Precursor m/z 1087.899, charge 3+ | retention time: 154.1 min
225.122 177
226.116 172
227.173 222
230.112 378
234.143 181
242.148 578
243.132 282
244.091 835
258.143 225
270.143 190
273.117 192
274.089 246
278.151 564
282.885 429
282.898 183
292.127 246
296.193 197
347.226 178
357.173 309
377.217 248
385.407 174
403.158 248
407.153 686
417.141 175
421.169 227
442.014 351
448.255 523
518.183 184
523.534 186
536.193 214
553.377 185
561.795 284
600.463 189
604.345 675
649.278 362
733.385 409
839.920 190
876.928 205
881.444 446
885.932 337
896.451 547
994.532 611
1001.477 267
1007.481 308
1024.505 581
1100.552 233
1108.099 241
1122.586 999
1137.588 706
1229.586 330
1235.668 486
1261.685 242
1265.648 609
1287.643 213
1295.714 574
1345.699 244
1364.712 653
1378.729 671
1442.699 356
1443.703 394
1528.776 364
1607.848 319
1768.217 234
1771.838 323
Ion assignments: 278.15 = y2; 377.22 = y3; 448.26 = y4; 604.35 = y6; 733.39 = y7; 896.45 = y8; 1024.51 = y9; 1137.59 = y10; 1265.65 = y11; 1378.73 = y12; 881.44 = b8; 994.53 = b9; 1122.59 = b10; 561.80 = b10^2; 1235.67 = b11; 1364.71 = b12; 885.93 = b15^2; 1007.48 = y9-NH3; 876.93 = b15-H2O^2; 225.12 = LE-H2O internal; 227.17 = LL internal; 242.15 = LQ internal; 243.13 = LE internal; 244.09 = QD internal; 292.13 = YQ internal; 357.17 = QDL internal; 403.16 = EYQ-H2O internal; 407.15 = YQD internal; 421.17 = EYQ internal; 536.19 = EYQD internal
Suggested sequence: LMGVHLETLQLEYQDLLQLQYEGVAVMK
ID confidence: very strong, 99%
Formula: C147H237N35O44S2; Calculated mass: 3260.6825 Da; Share of listed intensity explained: 61%; Bond coverage: 16 of 27; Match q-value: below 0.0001; Species: Sparus aurata; Residues whose order the peaks leave open: L1-T8, Y13-D15, G23-V24, M27-K28

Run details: Species: Sparus aurata. Recorded for this sample: material: skin mucus; treatment: hypoxia. Cleavage enzyme: trypsin. These spectra were measured on Q Exactive.